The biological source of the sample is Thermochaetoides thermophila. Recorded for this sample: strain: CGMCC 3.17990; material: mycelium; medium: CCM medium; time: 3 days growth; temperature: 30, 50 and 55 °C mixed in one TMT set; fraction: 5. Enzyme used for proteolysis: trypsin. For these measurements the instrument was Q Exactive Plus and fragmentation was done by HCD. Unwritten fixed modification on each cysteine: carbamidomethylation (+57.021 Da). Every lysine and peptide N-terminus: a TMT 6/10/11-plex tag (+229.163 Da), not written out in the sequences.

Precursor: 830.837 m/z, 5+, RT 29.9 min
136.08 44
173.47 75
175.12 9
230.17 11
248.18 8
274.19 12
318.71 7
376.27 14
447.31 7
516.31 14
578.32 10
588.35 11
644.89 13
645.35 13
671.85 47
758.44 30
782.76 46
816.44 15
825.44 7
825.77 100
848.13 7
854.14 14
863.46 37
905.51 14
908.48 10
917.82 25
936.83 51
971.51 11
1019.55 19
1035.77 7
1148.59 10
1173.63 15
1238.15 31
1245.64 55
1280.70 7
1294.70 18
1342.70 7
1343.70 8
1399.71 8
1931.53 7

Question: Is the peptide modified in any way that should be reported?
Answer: Nope.

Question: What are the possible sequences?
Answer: LHRPIMPTLPESRPQTFDEIYGPPENFLEIEVR
How sure: confident
Could also be: none close

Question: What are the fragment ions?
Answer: immonium Y (136.08), y1 (175.12), whole tag (230.17), y2 (274.19), b3++ (318.71), y4 (516.31), b8++ (588.35), b9++ (644.89), y11++ (671.85), y6 (758.44), b18+++ (782.76), b19+++ (825.77), b20+++ (863.46), y7 (905.51), b21+++ (917.82), b22+++ (936.83), y8 (1019.55), y9 (1148.59), b18++ (1173.63), b19++ (1238.15), y10 (1245.64), b20++ (1294.70), y11 (1342.70), y11 13C (1343.70), y12 (1399.71)